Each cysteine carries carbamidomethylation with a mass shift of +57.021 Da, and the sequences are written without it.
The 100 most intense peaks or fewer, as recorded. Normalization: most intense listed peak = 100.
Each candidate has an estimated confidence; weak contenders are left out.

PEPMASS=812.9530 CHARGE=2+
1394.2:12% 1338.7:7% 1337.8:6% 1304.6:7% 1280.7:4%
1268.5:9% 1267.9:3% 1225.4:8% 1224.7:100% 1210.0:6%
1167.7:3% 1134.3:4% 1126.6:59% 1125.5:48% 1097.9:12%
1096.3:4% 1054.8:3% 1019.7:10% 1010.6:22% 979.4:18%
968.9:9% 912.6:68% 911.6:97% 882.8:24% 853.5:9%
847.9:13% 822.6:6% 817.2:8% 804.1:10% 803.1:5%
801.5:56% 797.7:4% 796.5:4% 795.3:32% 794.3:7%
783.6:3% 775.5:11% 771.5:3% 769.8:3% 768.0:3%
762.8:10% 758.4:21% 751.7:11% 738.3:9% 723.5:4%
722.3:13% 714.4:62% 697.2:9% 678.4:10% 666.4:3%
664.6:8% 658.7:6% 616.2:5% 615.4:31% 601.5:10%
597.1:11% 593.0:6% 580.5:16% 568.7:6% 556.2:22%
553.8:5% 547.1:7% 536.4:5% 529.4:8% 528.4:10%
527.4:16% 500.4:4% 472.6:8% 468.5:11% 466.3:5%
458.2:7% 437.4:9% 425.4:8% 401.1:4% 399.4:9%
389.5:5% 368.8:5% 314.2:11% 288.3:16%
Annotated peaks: 911.6: y9, 1010.6: y10 +V, 1125.5: y11 +D, 1224.7: y12 +V, 1337.8: y13 +I, 762.8: y15²⁺ +GQ[+0.9840], 288.3: b3 +TGQ[+0.9840], 401.1: b4 +I, 500.4: b5 +V, 615.4: b6 +D, 714.4: b7 +V, 1167.7: b12, 1280.7: b13 +L, 794.3: b8-NH3, 783.6: a8, 804.1: parent-H2O²⁺, 912.6: y9 13C
Candidate sequences:
1. TGQ[+0.9840]IVDVPVGQ[+0.9840]ALLGR (prob. 95%)
Modifications: deamidation on Q3 and deamidation on Q11; Theoretical neutral mass: 1623.8832 Da; Explained intensity: 43%; Cleavages seen: 8 of 15; From protein: ATP synthase subunit alpha (M408DRAFT_187180, A0A0C2X3P9); Protein's organism: Serendipita vermifera; Neutral mass: 1623.891 Da; Order taken from the database: G2-Q3, P8-A12, L14-R16

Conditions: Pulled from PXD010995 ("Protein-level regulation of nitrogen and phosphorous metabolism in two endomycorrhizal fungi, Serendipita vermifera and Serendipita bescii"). The analysed material came from Serendipita vermifera MAFF 305830. The peptides come from proteins digested with trypsin. Fragment m/z values are accurate only to about 0.5.